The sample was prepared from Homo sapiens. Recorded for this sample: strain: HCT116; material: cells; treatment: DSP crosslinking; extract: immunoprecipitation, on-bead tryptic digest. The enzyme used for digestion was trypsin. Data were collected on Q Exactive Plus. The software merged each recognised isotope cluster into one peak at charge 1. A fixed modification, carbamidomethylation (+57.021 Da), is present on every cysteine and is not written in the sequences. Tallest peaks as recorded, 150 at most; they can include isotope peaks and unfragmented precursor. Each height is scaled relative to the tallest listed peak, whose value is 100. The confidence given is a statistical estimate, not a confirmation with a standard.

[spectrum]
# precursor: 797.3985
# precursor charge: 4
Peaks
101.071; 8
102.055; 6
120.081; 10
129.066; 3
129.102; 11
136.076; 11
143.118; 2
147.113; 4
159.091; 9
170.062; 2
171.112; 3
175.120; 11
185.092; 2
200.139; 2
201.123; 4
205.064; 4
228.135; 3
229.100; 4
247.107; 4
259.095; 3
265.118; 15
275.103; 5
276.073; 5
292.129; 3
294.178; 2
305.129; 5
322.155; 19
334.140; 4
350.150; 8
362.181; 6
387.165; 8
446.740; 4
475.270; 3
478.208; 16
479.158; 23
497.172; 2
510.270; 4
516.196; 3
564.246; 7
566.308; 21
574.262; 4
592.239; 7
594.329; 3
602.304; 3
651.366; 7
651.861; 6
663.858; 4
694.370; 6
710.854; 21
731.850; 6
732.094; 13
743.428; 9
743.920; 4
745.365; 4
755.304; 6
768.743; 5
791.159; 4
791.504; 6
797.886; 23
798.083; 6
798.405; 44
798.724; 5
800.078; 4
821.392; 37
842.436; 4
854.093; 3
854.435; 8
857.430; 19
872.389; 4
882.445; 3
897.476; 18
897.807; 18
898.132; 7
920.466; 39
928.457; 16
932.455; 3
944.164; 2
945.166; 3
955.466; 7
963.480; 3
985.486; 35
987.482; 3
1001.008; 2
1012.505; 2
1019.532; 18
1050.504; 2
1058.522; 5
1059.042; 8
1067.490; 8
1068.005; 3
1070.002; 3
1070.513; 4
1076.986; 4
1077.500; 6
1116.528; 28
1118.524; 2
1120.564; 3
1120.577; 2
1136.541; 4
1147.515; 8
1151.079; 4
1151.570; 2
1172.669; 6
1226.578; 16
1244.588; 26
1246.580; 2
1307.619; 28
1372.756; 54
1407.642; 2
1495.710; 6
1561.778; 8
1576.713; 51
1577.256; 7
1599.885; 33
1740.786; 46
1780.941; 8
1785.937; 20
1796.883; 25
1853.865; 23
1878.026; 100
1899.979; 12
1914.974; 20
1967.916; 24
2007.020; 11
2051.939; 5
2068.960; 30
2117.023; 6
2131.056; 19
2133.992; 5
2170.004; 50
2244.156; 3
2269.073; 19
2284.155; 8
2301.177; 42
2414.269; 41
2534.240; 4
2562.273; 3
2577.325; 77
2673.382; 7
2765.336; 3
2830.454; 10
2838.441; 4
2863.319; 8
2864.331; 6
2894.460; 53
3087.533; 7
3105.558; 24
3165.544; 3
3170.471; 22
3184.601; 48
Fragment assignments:
  175.120 y1
  1172.669 y11
  651.366 y12^2
  1372.756 y13
  743.428 y14^2
  1599.885 y15
  1785.937 y17
  1899.979 y18
  1001.008 y19^2
  1058.522 y20^2
  2244.156 y21
  2301.177 y22
  1151.079 y22^2
  2414.269 y23
  2577.325 y24
  897.476 y25^3
  2894.460 y27
  497.172 b4
  2284.155 y22-17
  2673.382 y25-17
  2830.454 y27-64
  275.103 b2-18
  479.158 b4-18
  592.239 b5-18
  755.304 b6-18
  102.055 a1
  265.118 a2
  136.076 imm(Y)
  897.807 y25^3 13C
Sequence: EYGM[+15.9949]IYLGKDTNGENIAESLVAEGLATRR (confidence 99%)
Modifications: oxidation on M4
Molecular formula: C136H220N38O48S
Theoretical neutral mass: 3185.5663 Da
Error: -0.4 ppm
Matched intensity: 28%
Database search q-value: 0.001
Source protein: Staphylococcal nuclease domain-containing protein 1 (SND1, Q7KZF4)
Residues: 108-136
Neutral mass: 3185.565 Da
Order not shown by the fragments: E1-Y2, G3-M4, G13-E14, S19-R28